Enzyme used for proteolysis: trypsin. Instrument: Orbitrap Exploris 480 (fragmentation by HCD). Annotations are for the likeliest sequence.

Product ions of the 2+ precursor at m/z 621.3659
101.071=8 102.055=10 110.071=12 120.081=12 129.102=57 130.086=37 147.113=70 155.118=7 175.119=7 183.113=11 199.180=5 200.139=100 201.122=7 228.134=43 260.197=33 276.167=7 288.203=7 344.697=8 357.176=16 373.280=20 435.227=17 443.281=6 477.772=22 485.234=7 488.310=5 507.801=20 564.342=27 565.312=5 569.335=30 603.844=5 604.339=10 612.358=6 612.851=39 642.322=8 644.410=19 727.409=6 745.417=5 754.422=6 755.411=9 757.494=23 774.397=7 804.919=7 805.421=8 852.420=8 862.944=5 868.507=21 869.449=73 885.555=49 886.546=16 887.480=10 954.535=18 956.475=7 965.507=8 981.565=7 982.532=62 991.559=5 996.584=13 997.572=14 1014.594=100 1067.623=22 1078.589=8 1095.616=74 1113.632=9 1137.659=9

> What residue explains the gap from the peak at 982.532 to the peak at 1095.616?
The residue mass of leucine or isoleucine (L/I) is 113.084, which matches the gap of 113.084.

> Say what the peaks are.
imm(Q) = 101.071; imm(E) = 102.055; y1-H2O = 129.102; y1-NH3 = 130.086; y1 = 147.113; a2 = 200.139; b2 = 228.134; y2 = 260.197; b3 = 357.176; y3 = 373.280; b7²⁺ = 435.227; y7²⁺ = 443.281; b4 = 485.234; y4 = 488.310; y8²⁺ = 507.801; y9²⁺ = 564.342; p-H2O²⁺ = 612.358; p-NH3²⁺ = 612.851; y5 = 644.410; b6 = 754.422; y6 = 757.494; b7-NH3 = 852.420; b7 = 869.449; y7 = 885.555; a8 = 954.535; b8-NH3 = 965.507; b8 = 982.532; y8-H2O = 996.584; y8-NH3 = 997.572; y8 = 1014.594; a9 = 1067.623; b9-NH3 = 1078.589; b9 = 1095.616

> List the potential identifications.
NLEQIRDILK
Confidence: firm, 99%
Other possibilities: none

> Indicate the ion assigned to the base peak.
The identity of the m/z 1014.594 peak is y8: the last 8 residues (EQIRDILK), charge 1+.

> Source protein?
DNA polymerase III subunit alpha (Amuc_0374, B2UNA1), residues 1121 to 1130.

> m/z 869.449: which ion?
m/z 869.449, ion b7, the first 7 residues (NLEQIRD), charge 1+.